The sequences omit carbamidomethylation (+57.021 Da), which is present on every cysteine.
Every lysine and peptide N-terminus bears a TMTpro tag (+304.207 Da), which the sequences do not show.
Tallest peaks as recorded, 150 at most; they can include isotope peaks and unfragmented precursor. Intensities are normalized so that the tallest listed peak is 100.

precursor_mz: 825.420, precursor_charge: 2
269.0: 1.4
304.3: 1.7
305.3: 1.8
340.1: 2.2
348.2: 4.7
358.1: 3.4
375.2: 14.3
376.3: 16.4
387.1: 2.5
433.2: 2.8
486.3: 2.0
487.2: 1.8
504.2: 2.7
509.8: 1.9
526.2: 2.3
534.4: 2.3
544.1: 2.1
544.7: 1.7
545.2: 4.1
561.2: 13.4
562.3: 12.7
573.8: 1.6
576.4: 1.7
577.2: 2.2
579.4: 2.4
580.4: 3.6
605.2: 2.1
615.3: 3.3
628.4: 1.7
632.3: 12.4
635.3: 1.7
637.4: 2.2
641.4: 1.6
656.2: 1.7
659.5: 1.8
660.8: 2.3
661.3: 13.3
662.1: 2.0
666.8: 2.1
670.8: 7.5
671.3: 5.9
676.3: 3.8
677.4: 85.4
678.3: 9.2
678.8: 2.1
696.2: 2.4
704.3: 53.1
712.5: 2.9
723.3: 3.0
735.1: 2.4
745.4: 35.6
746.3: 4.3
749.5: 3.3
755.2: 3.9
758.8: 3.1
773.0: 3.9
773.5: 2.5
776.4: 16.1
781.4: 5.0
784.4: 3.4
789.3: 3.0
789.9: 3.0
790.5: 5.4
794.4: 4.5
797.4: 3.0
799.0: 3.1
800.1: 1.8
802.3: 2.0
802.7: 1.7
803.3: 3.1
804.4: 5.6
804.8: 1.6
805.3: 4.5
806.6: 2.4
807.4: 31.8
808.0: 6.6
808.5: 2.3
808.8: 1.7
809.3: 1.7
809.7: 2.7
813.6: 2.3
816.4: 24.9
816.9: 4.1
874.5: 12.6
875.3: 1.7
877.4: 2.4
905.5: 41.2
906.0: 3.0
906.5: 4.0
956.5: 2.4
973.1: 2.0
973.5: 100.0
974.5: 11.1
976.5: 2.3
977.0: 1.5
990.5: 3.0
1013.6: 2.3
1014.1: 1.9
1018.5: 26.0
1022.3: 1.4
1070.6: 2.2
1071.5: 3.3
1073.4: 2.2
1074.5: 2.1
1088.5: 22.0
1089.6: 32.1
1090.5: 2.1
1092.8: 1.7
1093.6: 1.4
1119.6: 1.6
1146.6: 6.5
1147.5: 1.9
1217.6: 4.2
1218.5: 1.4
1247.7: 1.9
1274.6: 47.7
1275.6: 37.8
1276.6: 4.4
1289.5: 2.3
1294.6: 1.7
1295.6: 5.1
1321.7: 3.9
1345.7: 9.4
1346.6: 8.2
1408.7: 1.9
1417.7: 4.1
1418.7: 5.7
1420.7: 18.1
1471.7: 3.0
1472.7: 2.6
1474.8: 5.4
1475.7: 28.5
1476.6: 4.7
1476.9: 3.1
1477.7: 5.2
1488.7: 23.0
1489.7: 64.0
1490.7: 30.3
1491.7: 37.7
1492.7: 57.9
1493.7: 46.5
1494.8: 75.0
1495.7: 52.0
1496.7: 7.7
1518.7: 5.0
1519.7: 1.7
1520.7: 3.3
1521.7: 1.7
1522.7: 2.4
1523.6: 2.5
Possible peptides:
- AGEDVELAGEAER 99%
Modified residues: only the fixed ones | Elemental formula: C62[13C]7H113N17[15N]2O27 | Theoretical neutral mass: 1648.8229 Da | Intensity explained: 42% | Bond coverage: 11 of 12 | Protein: DNA repair protein RecN (KY5_1680c, A0A291Q588) | Precursor neutral mass: 1648.825 Da
Fragment assignments: {"973.5": "y(9)", "677.4": "b(4)", "1274.6": "y(12)", "905.5": "b(6)", "745.4": "y(7)", "1089.6": "b(8)", "1475.7": "b(12)", "1018.5": "b(7)", "816.4": "precursor-H2O++", "1088.5": "y(10)", "376.3": "b(1)", "776.4": "b(5)", "375.2": "y(3)", "561.2": "y(5)", "562.3": "b(3)", "874.5": "y(8)", "632.3": "y(6)", "974.5": "y(9) iso1", "678.3": "b(4) iso1", "1146.6": "b(9)", "1476.6": "b(12) iso1", "348.2": "a(1)", "746.3": "y(7) iso1", "1217.6": "y(11)", "358.1": "y(3)-NH3", "615.3": "y(6)-NH3", "990.5": "a(7)", "433.2": "b(2)", "504.2": "y(4)", "956.5": "y(9)-NH3", "877.4": "a(6)", "1070.6": "y(10)-H2O", "1090.5": "b(8) iso1", "486.3": "y(4)-H2O", "1147.5": "b(9) iso1", "875.3": "y(8) iso1", "1218.5": "y(11) iso1"}

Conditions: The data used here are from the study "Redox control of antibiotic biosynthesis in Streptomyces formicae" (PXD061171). The sample originates from Streptomyces formicae. Recorded for this sample: material: whole-cell biomass; medium: SFM agar; time: 5 days growth. The proteins had been digested by trypsin. How were the spectra acquired? On Orbitrap Eclipse, using CID. Fragment masses are of low resolution, good to about 0.5 m/z.